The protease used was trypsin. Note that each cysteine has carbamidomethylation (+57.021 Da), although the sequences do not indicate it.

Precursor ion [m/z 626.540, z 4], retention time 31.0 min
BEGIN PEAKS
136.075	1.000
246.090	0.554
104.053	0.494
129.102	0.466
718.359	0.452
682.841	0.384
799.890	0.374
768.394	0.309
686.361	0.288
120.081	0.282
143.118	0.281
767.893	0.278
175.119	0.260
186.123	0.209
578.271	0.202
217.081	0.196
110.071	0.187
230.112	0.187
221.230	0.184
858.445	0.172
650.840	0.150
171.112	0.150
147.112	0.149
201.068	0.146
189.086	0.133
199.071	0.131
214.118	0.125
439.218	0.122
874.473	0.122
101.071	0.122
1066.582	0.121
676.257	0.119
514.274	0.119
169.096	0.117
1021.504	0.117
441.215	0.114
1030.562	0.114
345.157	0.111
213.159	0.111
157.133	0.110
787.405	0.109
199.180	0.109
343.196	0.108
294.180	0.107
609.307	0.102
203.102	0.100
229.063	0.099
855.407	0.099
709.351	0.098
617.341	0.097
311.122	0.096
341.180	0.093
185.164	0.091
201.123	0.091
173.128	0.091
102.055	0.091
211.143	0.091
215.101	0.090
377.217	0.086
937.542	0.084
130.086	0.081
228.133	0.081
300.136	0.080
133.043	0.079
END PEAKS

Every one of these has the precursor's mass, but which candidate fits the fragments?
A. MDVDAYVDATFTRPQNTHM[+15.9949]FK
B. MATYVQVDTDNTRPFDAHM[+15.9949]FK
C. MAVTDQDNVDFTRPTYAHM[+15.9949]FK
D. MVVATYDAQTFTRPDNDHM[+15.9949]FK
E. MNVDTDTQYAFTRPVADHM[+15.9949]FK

The peptide is MNVDTDTQYAFTRPVADHM[+15.9949]FK (E).

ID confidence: 99%
Interpreted peaks: 136.075 -> imm(Y), 246.090 -> b2, 104.053 -> imm(M), 129.102 -> y1-H2O, 718.359 -> y12++, 682.841 -> y11++, 799.890 -> y13++, 768.394 -> y13-CH4SO++ isotope, 686.361 -> y12-CH4SO++, 120.081 -> imm(F), 143.118 -> int VA-CO, 767.893 -> y13-CH4SO++, 186.123 -> int NV-CO, 578.271 -> y4, 217.081 -> int DT, 110.071 -> imm(H), 230.112 -> int TQ, 650.840 -> y11-CH4SO++, 171.112 -> int VA, 147.112 -> y1, 189.086 -> int DT-CO, 199.071 -> int DT-H2O, 214.118 -> int NV, 101.071 -> imm(Q), 676.257 -> b6, 514.274 -> y4-CH4SO, 441.215 -> y3, 345.157 -> b3, 294.180 -> y2, 609.307 -> y10++, 229.063 -> b2-NH3, 855.407 -> y14-NH3++, 709.351 -> y12-H2O++, 215.101 -> int VD, 377.217 -> y3-CH4SO, 130.086 -> y1-NH3